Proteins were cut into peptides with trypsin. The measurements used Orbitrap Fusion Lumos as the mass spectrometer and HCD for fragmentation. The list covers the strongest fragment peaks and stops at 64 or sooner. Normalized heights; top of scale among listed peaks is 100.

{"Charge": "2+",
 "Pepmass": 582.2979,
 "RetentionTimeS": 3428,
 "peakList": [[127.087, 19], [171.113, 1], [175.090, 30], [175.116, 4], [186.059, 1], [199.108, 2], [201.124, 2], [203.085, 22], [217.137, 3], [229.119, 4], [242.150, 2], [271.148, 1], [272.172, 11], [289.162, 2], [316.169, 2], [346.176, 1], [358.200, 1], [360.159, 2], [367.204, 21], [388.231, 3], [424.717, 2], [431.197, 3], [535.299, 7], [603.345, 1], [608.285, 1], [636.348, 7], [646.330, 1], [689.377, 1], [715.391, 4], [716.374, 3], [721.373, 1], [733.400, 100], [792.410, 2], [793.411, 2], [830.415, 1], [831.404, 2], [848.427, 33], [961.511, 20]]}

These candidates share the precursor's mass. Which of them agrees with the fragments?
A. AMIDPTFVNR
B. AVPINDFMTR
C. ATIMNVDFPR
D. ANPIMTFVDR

The peptide is AMIDPTFVNR (A). Number of matched b and y ions: 13 for A, 2 for B, 2 for C and 1 for D.

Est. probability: 0.99
Assigned peaks:
- 171.113: internal PT-CO
- 175.090: a2
- 175.116: y1
- 199.108: internal PT
- 201.124: internal ID-CO
- 203.085: b2
- 229.119: internal ID
- 289.162: y2
- 316.169: b3
- 346.176: internal PTF
- 358.200: y6-H2O 2+
- 360.159: internal MID
- 367.204: y6 2+
- 388.231: y3
- 424.717: y7 2+
- 431.197: b4
- 535.299: y4
- 636.348: y5
- 715.391: y6-H2O
- 716.374: y6-NH3
- 733.400: y6
- 830.415: y7-H2O
- 831.404: y7-NH3
- 848.427: y7
- 961.511: y8